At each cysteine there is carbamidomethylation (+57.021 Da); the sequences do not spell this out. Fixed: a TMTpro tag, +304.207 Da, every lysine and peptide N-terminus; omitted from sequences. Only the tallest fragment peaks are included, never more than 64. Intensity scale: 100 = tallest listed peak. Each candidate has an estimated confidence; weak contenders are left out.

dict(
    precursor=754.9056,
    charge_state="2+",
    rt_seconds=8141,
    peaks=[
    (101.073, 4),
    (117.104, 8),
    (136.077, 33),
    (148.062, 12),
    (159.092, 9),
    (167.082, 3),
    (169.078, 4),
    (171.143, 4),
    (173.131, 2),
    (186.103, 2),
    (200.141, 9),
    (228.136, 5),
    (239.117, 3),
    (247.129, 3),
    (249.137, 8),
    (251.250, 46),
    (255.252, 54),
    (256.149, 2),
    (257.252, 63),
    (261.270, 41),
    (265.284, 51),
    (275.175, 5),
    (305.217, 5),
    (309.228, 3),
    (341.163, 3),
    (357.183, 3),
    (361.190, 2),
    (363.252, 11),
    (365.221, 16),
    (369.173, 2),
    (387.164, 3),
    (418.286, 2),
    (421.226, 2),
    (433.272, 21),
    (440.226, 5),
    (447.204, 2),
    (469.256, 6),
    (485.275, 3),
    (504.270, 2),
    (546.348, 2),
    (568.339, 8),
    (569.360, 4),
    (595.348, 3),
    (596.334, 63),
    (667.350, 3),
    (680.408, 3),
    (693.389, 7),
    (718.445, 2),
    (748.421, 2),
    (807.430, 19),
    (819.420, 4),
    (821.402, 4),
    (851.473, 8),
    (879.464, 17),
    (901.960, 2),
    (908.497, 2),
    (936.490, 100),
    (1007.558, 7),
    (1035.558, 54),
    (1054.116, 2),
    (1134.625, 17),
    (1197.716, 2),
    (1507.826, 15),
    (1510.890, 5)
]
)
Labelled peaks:
148.06 → y1 +E
247.13 → y2 +V
433.27 → b1 +Q
596.33 → b2 +Y
693.39 → b3 +P
879.46 → b4 +W
936.49 → b5 +G
1035.56 → b6 +V
1134.63 → b7 +V
568.34 → a2
851.47 → a4
908.50 → a5
1007.56 → a6
200.14 → int(VQ-CO)
228.14 → int(VQ)
341.16 → int(PWG)
440.23 → int(PWGV)
447.20 → int(YPW)
136.08 → immonium Y
159.09 → immonium W
305.22 → whole tag
Leading candidate: QYPWGVVQVE
Conf.: near certain, 99%
Mods: only the fixed ones | Elemental formula: C65[13C]7H106N14[15N]2O19 | Calculated mass: 1507.7996 Da | Intensity explained: 48% | Measured neutral mass: 1507.797 Da | Peptide ends: one end was not made by the enzyme | Order taken from the database: none

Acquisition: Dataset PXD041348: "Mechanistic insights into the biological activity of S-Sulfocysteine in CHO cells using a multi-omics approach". Species of origin: Cricetulus griseus. Sample details: run type: fraction series; strain: CHO-K1 GS; material: cells; extract: tryptic peptides, high pH reversed-phase fraction; fraction: fraction 3. Cleaved with trypsin. Data acquired on timsTOF Pro.